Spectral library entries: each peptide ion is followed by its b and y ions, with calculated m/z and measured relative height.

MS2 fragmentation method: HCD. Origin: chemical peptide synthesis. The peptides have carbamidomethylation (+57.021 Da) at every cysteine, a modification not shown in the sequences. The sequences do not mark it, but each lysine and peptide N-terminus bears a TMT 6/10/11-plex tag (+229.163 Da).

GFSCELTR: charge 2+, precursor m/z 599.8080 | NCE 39
175.119 100 y(1)
276.167 13 y(2)
287.192 22 b(1)
389.251 34 y(3)
434.260 20 b(2)
518.293 6 y(4)
521.292 26 b(3)
678.324 5 y(5)
681.323 26 b(4)
765.356 10 y(6)
810.365 59 b(5)
912.424 5 y(7)
923.449 11 b(6)

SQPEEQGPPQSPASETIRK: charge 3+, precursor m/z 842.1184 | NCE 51
317.202 69 b(1)
376.276 30 y(1)
445.261 100 b(2)
532.377 4 y(2)
542.314 3 b(3)
565.840 1 y(8)(2+)
645.461 2 y(3)
671.356 28 b(4)
746.509 4 y(4)
800.399 17 b(5)
928.457 7 b(6)
985.479 8 b(7)
1130.673 4 y(8)
1217.705 3 y(9)
1442.816 2 y(11)

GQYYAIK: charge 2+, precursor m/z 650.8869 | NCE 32
287.192 14 b(1)
376.276 100 y(1)
415.250 26 b(2)
489.360 43 y(2)
560.397 30 y(3)
578.314 21 b(3)
723.460 23 y(4)
741.377 24 b(4)
812.414 23 b(5)
886.524 19 y(5)
925.498 31 b(6)

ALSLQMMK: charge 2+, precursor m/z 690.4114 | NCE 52
301.207 100 b(1)
376.276 19 y(1)
414.291 48 b(2)
501.323 50 b(3)
507.316 10 y(2)
614.407 10 b(4)
638.357 4 y(3)
742.466 7 b(5)

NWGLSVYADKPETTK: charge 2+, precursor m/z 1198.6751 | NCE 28
344.213 9 b(1)
376.276 19 y(1)
530.292 11 b(2)
578.371 9 y(3)
587.314 6 b(3)
700.398 18 b(4)
787.430 9 b(5)
796.945 8 b(10)(2+)
804.466 44 y(5)
805.464 9 y(10)(2+)
848.980 8 y(11)(2+)
886.498 25 b(6)
909.993 7 b(12)(2+)
1027.072 10 y(14)(2+)
1049.562 7 b(7)
1161.724 100 y(6)
1235.626 94 b(9)
1347.788 10 y(8)
1510.852 17 y(9)
1592.884 16 b(10)

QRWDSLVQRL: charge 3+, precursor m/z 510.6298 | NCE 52
132.102 6 y(1)
257.669 19 b(2)(2+)
258.169 3 y(4)(2+)
288.203 8 y(2)
350.708 3 b(3)(2+)
358.229 36 b(1)
408.222 100 b(4)(2+)
416.262 9 y(3)
451.738 31 b(5)(2+)
508.280 7 b(6)(2+)
508.780 3 y(8)(2+)
514.330 4 b(2)
515.330 27 y(4)
628.414 5 y(5)
715.446 11 y(6)
815.436 9 b(4)
902.468 6 b(5)
1016.552 3 y(8)